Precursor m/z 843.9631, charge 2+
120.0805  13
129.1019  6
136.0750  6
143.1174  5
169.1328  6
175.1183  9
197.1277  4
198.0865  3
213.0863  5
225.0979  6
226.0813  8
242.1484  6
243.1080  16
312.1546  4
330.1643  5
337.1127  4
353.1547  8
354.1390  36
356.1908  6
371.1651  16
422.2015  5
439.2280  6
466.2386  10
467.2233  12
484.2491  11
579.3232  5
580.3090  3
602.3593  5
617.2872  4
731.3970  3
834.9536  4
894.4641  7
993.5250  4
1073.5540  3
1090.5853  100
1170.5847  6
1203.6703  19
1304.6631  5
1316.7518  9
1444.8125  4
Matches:
- QNQLLPVYEQISVR: near certain, 99%
Mods: none
Formula: C75H123N21O23
Mass error: +0.9 ppm
Explained intensity: 83%
Cleavages seen: 9 of 13
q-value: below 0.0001
Protein's organism: Phaeodactylum tricornutum
Residues the ladder does not order: Q1-N2, Q10-V13
Ion assignments:
y1 +R	175.1183
y5	602.3593
y6 +E	731.3970
y7 +Y	894.4641
y8 +V	993.5250
y9 +P	1090.5853
y10 +L	1203.6703
y11 +L	1316.7518
y12 +Q	1444.8125
b2 +QN	243.1080
b3 +Q	371.1651
b4 +L	484.2491
y9-NH3	1073.5540
b2-H2O	225.0979
b2-NH3	226.0813
b3-H2O	353.1547
b3-NH3	354.1390
b4-H2O	466.2386
b4-NH3	467.2233
b5-H2O	579.3232
b5-NH3	580.3090
prec-H2O++	834.9536
PV-CO internal	169.1328
PV internal	197.1277
QL internal	242.1484
NQL internal	356.1908
PVYEQ internal	617.2872
imm Y	136.0750

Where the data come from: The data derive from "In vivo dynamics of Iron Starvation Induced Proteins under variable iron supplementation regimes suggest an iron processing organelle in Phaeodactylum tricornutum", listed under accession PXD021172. The specimen is from Phaeodactylum tricornutum. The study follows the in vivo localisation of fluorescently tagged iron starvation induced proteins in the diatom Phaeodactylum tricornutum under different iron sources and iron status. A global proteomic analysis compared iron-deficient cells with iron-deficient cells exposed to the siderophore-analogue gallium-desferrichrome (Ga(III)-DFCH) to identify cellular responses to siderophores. Recorded for this sample: material: cells. Enzyme: trypsin. The instrument used was Q Exactive Plus.